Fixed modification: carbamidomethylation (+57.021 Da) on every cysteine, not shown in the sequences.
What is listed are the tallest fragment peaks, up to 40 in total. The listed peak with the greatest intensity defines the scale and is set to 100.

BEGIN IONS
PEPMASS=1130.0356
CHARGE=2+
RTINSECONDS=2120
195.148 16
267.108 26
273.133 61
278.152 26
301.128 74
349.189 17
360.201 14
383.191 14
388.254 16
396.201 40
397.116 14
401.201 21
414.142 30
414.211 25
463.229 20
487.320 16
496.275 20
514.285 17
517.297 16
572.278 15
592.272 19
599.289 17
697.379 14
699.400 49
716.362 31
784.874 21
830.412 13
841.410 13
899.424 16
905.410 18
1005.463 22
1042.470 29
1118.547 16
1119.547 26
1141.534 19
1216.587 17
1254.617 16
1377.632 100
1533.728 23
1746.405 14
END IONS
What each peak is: 278.152 -> y2 +MK | 349.189 -> y3 +A | 463.229 -> y4 +N | 592.272 -> y5 +E | 1005.463 -> y9 | 1118.547 -> y10 +I | 301.128 -> b2 +HY | 414.211 -> b3 +I | 572.278 -> b5 +SA | 905.410 -> b8 +FGE | 1042.470 -> b9 +H | 1141.534 -> b10 +V | 1254.617 -> b11 +I | 784.874 -> b14++ +ANE | 396.201 -> b3-H2O | 273.133 -> a2 | 267.108 -> int EH
Candidate sequences:
  HYISAFGEHVIANEVENAMK - 0.99
Precursor error: -9.9 ppm; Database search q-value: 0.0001; From protein: GH3 auxin-responsive promoter (Fjoh_1025, A5FL67); Protein's organism: Flavobacterium johnsoniae; Observed mass: 2258.057 Da; Residues the ladder does not order: H1-Y2, S4-A5, F6-E8, A12-E14, M19-K20

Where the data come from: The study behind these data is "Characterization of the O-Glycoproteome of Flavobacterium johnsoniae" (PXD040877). The sample was sourced from Flavobacterium johnsoniae UW101. Sample conditions: strain: UW101; material: soluble fraction; extract: SDS-PAGE gel bands, trypsin digest. Protease used: trypsin. MS instrument: Orbitrap Fusion Lumos.